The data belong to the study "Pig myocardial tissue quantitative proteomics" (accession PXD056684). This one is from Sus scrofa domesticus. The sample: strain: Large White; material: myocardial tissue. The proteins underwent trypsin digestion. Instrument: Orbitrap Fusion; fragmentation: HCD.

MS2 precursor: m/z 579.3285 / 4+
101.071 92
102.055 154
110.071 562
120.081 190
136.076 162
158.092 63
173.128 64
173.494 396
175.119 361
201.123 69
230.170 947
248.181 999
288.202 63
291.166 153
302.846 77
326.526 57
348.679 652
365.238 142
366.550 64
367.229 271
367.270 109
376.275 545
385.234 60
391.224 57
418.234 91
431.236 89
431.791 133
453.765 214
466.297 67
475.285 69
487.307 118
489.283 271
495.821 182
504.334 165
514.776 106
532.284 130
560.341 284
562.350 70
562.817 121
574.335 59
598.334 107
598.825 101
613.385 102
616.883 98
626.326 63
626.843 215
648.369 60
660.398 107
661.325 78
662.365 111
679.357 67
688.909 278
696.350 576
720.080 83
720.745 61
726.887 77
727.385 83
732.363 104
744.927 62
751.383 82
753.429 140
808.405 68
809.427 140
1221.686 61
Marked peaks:
230.170	cleaved tag
348.679	b4++
696.350	b4+
110.071	imm(H)
376.275	y1+
560.341	y5++
688.909	y8++
367.229	b1+
495.821	y4++
102.055	imm(E)
291.166	b3++
809.427	b5+
753.429	y9++
431.791	y3++
487.307	y4-NH3++
367.270	y2++
660.398	y7++
616.883	y6++
101.071	imm(Q)
466.297	b2+
Best candidate: [TMT6plex]-HVDDLEGSLEQEK[TMT6plex]K[TMT6plex]
Match confidence: 99%
Runners-up: none close
Modified residues: a TMT 6/10/11-plex tag on the N-terminus, a TMT 6/10/11-plex tag on K13 and a TMT 6/10/11-plex tag on K14
Formula: C92[13C]12H171N22[15N]3O33
Monoisotopic mass: 2313.2785 Da
Mass error: +2.8 ppm
Matched intensity: 49%
Bonds covered: 13 of 13
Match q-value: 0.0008
Observed mass: 2313.285 Da
Residues the ladder does not order: none